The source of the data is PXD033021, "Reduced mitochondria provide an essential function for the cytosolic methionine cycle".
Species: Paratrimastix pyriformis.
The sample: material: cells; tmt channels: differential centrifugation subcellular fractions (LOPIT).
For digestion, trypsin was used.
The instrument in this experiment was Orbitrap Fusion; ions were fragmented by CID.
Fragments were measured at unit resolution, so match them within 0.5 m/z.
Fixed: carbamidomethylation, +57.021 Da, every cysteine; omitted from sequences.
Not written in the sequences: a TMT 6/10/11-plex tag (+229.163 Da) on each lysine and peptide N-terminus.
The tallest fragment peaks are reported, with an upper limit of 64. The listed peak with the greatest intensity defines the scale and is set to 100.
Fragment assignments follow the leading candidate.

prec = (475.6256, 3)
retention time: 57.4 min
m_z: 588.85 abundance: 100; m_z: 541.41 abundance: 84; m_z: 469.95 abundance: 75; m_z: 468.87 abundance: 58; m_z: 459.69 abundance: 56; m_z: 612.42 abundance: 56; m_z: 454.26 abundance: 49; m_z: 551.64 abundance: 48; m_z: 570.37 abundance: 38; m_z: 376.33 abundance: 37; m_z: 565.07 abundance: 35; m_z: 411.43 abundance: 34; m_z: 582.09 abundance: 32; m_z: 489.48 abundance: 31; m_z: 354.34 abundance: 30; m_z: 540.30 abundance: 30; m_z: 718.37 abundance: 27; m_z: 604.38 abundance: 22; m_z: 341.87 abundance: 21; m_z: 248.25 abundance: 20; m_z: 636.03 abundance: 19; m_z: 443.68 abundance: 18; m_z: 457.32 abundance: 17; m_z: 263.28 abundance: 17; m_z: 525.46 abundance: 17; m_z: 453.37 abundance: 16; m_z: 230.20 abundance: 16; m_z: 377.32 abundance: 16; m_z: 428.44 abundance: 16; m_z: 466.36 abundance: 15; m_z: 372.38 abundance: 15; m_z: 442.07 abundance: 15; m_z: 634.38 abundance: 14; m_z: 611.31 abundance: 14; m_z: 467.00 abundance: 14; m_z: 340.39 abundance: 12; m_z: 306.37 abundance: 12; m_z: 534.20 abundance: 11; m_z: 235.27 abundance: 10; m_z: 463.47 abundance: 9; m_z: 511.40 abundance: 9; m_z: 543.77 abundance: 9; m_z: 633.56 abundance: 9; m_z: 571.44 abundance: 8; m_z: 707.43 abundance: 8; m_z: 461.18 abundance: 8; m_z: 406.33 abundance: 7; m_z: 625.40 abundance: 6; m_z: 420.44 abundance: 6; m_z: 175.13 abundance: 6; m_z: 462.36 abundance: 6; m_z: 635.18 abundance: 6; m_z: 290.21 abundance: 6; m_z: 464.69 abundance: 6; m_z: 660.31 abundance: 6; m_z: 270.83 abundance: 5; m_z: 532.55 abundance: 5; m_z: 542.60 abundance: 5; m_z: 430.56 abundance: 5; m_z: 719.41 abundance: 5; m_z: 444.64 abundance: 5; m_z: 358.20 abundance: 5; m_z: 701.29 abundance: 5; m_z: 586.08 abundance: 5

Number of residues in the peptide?
The peptide has 8 residues.

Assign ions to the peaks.
376.33 y1 +K
489.48 y2 +I
604.38 y3 +D
718.37 y4 +N
428.44 y5++ +H
534.20 y7++ +VL
358.20 b1 +Q
457.32 b2 +V
570.37 b3 +L
707.43 b4 +H
354.34 b4++
411.43 b5++ +N
468.87 b6++ +D
525.46 b7++ or y7-H2O++
469.95 precursor-H2O+++
571.44 b3 isotope
719.41 y4 isotope

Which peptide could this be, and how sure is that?
QVLHNDIK (99%)

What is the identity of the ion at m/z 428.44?
m/z 428.44 = y5++; the last 5 residues (HNDIK), charge 2+.

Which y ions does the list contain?
y1, y2, y3, y4, y5 and y7.

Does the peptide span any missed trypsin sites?
Missed cleavages: none.